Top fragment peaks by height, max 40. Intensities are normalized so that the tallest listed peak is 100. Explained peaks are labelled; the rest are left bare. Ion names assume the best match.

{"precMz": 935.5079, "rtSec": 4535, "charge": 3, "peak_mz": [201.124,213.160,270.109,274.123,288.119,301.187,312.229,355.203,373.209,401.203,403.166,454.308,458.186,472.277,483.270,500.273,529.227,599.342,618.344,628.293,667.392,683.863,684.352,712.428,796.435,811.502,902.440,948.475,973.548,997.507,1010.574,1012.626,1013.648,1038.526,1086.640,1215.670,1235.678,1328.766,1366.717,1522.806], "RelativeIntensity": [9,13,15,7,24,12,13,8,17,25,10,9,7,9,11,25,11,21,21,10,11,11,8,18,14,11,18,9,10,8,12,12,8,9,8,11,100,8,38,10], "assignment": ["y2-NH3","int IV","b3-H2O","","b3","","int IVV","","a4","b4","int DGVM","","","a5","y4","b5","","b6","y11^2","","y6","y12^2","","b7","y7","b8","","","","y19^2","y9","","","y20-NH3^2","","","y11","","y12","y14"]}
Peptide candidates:
* ATDIVVLVVAADDGVMPQTIEAIQHAK, probability 90%
Elemental formula: C123H206N32O40S | Matched intensity: 74% | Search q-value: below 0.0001 | Source protein: Translation initiation factor IF-2 (infB, Q7MYY7) | Position in protein: 480-506 | Organism: Photorhabdus laumondii | Observed mass: 2803.502 Da

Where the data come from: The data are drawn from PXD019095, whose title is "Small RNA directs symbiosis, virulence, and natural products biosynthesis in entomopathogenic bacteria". The sample originates from Photorhabdus laumondii. The proteins had been digested by trypsin. The instrument was Q Exactive.